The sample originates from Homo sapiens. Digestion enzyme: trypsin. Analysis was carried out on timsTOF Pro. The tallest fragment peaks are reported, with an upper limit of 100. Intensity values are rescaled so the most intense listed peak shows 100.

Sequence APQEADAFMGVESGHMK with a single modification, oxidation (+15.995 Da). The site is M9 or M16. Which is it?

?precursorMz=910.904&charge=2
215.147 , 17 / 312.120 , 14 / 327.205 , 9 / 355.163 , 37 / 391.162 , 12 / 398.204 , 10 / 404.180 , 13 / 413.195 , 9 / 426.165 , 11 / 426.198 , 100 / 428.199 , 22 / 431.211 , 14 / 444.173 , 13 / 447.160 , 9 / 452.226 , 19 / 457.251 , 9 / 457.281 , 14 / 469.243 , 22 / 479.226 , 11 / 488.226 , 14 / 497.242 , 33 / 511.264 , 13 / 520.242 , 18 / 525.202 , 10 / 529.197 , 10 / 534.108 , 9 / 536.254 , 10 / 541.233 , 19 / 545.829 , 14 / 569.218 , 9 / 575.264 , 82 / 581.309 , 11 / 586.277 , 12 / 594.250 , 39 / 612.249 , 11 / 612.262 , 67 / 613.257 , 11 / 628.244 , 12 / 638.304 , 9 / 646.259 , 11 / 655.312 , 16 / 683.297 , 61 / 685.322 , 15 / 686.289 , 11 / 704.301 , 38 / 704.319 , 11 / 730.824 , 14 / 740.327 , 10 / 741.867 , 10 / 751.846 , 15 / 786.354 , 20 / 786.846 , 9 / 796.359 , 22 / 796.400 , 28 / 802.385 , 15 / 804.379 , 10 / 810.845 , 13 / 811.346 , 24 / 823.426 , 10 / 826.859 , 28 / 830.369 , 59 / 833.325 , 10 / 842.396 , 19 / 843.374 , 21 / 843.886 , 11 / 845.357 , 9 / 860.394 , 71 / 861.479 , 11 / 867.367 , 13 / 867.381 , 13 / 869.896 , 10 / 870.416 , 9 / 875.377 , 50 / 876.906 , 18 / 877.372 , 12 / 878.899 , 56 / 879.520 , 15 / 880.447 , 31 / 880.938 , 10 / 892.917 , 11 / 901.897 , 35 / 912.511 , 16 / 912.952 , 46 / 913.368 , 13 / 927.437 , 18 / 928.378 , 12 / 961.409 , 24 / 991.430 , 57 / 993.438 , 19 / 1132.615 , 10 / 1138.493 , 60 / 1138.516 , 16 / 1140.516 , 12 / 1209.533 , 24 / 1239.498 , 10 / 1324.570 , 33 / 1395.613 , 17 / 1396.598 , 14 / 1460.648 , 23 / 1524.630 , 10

Localized to M16: APQEADAFMGVESGHM(ox)K. Ion evidence (y5 at 575.264, y6 at 704.301 and y8 at 860.394) fits M16, not M9.

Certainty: high
Assignments:
355.163	int PQE
398.204	a4
413.195	y3-H2O
426.198	b4
431.211	y3
444.173	int QEAD
469.243	a5
479.226	b5-H2O
488.226	y4
497.242	b5
511.264	y5-CH4SO
575.264	y5
594.250	b6-H2O
612.262	b6
683.297	b7
686.289	y6-H2O
704.301	y6
786.354	y7-NH3
796.400	y8-CH4SO
826.859	y15++
830.369	b8
842.396	y8-H2O
843.374	y8-NH3
860.394	y8
875.377	y16++
878.899	p-CH4SO++
901.897	p-H2O++
927.437	y9-CH4SO
961.409	b9
991.430	y9
1138.493	y10
1209.533	y11
1324.570	y12
1395.613	y13
1460.648	y14-CH4SO
1524.630	y14